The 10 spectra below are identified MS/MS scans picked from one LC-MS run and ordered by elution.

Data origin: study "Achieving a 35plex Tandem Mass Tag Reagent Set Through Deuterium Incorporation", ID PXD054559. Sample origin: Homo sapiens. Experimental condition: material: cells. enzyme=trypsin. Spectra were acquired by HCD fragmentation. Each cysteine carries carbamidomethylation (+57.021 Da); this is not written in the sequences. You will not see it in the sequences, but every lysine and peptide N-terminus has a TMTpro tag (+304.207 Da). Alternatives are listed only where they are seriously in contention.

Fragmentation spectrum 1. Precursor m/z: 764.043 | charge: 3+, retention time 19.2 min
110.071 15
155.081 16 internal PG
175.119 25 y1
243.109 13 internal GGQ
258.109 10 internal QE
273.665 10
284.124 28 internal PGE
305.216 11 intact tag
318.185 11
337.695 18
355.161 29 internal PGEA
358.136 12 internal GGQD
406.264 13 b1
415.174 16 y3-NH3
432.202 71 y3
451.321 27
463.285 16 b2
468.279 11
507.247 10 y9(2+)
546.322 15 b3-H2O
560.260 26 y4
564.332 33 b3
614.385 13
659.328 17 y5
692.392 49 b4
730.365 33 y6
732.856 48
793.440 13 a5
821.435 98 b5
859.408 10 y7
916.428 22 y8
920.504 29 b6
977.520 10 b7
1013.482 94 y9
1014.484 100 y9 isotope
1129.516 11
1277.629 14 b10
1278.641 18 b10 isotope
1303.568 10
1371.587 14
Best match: TGTQEVGGQDPGEAVQPCR
Match confidence: 0.99
Calculated monoisotopic mass: 2289.0980 Da; Matched intensity: 82%; Protein's organism: Homo sapiens

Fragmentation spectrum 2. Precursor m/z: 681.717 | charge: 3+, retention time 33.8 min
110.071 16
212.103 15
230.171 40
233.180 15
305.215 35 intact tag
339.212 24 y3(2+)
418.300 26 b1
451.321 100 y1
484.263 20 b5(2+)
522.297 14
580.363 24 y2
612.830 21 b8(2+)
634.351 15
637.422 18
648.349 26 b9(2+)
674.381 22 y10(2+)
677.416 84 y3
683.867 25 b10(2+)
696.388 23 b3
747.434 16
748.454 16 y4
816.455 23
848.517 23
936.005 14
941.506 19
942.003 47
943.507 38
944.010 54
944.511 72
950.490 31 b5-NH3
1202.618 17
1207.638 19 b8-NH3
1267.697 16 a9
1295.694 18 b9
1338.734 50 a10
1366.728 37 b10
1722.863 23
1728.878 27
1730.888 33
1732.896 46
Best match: LYDRDVASAAPEK
Match confidence: 0.99
Calculated monoisotopic mass: 2042.1293 Da; Matched intensity: 51%; Protein's organism: Homo sapiens

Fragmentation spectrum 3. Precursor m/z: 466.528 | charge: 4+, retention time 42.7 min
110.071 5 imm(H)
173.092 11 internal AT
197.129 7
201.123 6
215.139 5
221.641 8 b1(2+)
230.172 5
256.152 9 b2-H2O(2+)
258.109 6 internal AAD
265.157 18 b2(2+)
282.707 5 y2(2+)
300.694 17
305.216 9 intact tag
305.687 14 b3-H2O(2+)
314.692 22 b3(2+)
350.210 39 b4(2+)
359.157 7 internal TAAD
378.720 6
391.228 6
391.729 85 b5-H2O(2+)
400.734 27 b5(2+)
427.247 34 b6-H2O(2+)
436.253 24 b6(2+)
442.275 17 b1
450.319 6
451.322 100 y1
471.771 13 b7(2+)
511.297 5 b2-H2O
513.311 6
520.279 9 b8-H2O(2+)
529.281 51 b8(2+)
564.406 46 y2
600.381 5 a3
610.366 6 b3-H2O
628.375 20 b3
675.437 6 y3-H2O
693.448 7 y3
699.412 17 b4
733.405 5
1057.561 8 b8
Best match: HSVATAADLELK
Match confidence: 0.99
Calculated monoisotopic mass: 1862.0759 Da; Matched intensity: 90%; Protein's organism: Homo sapiens

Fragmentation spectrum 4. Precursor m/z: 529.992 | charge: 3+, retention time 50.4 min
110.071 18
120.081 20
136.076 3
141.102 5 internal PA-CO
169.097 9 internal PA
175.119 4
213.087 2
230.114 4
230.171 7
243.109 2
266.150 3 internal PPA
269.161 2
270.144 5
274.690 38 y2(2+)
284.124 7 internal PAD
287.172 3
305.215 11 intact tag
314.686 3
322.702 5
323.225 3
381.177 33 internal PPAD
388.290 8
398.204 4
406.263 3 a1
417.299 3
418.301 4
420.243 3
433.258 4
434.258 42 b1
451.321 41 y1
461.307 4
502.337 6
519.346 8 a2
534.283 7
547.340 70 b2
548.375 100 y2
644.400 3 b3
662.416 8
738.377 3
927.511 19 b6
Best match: EIPPADIPK
Match confidence: 0.98
Calculated monoisotopic mass: 1586.9529 Da; Matched intensity: 74%; Protein's organism: Homo sapiens

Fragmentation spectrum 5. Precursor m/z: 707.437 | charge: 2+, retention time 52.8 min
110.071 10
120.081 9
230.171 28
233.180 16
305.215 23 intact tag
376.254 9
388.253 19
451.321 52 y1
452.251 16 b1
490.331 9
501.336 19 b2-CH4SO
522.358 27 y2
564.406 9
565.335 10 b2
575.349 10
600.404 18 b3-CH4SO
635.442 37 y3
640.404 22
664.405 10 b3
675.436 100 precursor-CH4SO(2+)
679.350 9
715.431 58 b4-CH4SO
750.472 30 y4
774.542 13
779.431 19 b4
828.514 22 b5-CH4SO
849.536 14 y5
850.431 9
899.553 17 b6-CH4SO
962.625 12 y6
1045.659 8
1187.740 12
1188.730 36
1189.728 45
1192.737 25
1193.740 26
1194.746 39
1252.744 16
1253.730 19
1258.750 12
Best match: M(ox)LVDLAK
Match confidence: 0.99
Calculated monoisotopic mass: 1412.8558 Da; Matched intensity: 54%; Protein's organism: Homo sapiens

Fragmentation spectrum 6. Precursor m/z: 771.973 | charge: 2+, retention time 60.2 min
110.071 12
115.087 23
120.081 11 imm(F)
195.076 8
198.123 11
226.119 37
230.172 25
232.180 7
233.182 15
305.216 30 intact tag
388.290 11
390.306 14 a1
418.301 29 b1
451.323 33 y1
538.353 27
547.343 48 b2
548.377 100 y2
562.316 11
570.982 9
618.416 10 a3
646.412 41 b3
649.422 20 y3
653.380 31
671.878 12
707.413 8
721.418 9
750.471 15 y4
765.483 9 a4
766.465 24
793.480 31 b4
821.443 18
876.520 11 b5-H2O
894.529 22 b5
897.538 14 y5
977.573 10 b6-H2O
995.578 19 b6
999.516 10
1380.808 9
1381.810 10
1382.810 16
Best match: LEVFTTPK
Match confidence: 0.99
Calculated monoisotopic mass: 1541.9314 Da; Matched intensity: 58%; Protein's organism: Homo sapiens

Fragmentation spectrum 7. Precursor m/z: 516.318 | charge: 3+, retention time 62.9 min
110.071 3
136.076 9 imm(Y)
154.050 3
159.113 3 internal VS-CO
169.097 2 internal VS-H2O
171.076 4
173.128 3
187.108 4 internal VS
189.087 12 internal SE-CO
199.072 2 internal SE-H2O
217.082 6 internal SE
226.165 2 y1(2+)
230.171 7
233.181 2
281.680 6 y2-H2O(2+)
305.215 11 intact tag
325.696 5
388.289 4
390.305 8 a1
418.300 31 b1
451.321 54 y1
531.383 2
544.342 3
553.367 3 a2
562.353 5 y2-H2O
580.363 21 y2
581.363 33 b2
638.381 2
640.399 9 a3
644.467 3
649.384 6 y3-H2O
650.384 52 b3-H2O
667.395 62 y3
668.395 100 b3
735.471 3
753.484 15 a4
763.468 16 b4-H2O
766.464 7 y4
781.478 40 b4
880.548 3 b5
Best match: LYSLVSEK
Match confidence: 0.99
Calculated monoisotopic mass: 1545.9263 Da; Matched intensity: 92%; Protein's organism: Homo sapiens

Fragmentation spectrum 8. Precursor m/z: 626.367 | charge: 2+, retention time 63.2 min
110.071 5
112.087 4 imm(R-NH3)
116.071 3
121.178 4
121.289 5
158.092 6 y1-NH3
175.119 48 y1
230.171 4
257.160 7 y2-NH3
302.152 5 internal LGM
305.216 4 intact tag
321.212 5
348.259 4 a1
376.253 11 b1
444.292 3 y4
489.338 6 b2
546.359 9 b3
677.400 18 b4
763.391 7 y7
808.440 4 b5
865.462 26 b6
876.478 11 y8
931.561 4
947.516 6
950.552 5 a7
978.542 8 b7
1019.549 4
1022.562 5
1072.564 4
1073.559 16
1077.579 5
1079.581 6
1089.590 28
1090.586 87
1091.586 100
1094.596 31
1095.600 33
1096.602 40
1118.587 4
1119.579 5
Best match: ALGMMGLVR
Match confidence: 0.99
Calculated monoisotopic mass: 1250.7164 Da; Matched intensity: 32%; Protein's organism: Homo sapiens

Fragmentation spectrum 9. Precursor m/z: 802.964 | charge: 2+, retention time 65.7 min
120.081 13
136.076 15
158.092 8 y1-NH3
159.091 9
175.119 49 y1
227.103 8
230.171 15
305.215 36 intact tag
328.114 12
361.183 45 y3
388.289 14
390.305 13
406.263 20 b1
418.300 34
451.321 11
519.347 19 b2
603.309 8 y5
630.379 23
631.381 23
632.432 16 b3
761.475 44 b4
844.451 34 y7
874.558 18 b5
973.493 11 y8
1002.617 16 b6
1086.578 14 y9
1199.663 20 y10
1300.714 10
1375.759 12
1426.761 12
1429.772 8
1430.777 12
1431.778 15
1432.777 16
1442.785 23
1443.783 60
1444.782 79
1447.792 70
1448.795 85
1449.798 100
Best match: TLLELQLEGER
Match confidence: 0.99
Calculated monoisotopic mass: 1603.9106 Da; Matched intensity: 34%; Protein's organism: Homo sapiens

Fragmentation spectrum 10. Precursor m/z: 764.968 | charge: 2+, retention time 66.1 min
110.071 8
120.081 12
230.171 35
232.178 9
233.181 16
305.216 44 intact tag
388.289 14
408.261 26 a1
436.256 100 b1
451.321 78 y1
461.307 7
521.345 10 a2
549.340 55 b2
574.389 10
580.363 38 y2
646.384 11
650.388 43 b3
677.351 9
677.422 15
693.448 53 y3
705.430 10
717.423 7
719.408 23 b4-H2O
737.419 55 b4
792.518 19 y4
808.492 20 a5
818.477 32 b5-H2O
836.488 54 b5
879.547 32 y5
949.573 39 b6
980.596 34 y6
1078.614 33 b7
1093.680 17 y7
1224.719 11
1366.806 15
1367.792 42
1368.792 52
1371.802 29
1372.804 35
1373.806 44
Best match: MITSVLEK
Match confidence: 0.99
Calculated monoisotopic mass: 1527.9191 Da; Matched intensity: 67%; Protein's organism: Homo sapiens